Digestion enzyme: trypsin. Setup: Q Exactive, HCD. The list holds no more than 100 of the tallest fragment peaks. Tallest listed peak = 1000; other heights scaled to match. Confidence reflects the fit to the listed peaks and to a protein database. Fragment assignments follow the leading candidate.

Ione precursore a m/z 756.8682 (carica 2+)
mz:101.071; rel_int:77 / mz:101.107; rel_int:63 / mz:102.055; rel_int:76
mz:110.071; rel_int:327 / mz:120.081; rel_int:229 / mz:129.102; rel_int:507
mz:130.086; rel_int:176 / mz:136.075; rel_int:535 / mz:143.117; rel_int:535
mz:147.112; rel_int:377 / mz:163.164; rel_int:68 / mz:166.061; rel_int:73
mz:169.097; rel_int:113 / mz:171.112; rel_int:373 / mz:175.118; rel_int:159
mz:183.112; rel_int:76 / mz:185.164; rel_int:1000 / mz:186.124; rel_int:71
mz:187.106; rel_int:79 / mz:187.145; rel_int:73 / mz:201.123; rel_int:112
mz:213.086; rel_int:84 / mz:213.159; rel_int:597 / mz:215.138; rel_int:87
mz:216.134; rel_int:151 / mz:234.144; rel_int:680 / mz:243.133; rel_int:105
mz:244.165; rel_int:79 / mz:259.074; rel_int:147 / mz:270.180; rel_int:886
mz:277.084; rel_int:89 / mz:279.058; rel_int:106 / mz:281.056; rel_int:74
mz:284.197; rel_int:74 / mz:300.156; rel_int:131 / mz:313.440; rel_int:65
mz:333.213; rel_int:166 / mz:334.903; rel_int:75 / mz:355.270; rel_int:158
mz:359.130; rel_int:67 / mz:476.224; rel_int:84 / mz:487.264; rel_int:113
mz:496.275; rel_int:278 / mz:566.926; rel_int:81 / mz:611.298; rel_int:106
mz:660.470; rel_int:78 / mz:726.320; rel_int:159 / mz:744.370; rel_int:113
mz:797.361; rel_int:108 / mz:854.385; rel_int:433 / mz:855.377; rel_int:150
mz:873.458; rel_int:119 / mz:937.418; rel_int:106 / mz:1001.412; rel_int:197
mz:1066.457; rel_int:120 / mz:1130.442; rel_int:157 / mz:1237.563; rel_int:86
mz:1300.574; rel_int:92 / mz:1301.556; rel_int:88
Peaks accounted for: 147.112 -> y1, 234.144 -> y2, 333.213 -> y3, 496.275 -> y4, 611.298 -> y5, 726.320 -> y6, 797.361 -> y7, 854.385 -> y8, 1001.412 -> y9, 1300.574 -> y12, 213.159 -> b2, 270.180 -> b3, 129.102 -> y1-H2O, 130.086 -> y1-NH3, 216.134 -> y2-H2O, 937.418 -> y9-CH4SO, 185.164 -> a2, 143.117 -> LG-CO internal, 169.097 -> VS-H2O internal, 171.112 -> LG internal, 187.106 -> VS internal, 215.138 -> LE-CO internal, 243.133 -> LE internal, 259.074 -> EM[+15.9949]-H2O internal, 277.084 -> EM[+15.9949] internal, 284.197 -> LGL internal, 300.156 -> GLE internal, 101.107 -> imm K, 102.055 -> imm E, 136.075 -> imm Y
Interpretation: VLGLEM[+15.9949]GADDYVSK
Posterior probability: 99%
Elemental formula: C65H105N15O24S; Monoisotopic mass: 1511.7178 Da; Precursor mass error: +2.7 ppm; Bond coverage: 11 of 13; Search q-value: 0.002; Precursor neutral mass: 1511.722 Da; Stretches of unproven order: V1-L2, L4-E5